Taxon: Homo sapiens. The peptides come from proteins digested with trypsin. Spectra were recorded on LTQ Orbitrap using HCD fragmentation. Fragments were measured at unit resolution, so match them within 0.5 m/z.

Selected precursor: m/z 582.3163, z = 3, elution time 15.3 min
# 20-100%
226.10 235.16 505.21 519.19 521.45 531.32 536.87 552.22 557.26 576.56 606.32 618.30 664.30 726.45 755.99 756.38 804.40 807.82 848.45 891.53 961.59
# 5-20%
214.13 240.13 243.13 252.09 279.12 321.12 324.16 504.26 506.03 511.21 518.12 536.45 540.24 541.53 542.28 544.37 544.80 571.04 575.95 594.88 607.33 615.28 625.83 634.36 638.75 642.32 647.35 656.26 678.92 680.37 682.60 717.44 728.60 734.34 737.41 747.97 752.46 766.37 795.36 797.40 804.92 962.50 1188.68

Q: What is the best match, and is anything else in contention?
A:
1. HPPGPAVQLNKTPSSSK (confidence 0.99)

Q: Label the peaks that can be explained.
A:
mz,ion
235.16,b_2
279.12,b_6++
321.12,y_3
505.21,y_5
506.03,y_5 isotope
557.26,b_6
576.56,parent-H2O+++
594.88,y_11++
606.32,y_6
607.33,y_6 isotope
678.92,y_13++
734.34,y_7
755.99,y_15++
766.37,b_8-H2O
804.40,y_16++
848.45,y_8
961.59,y_9
962.50,y_9 isotope
1188.68,y_11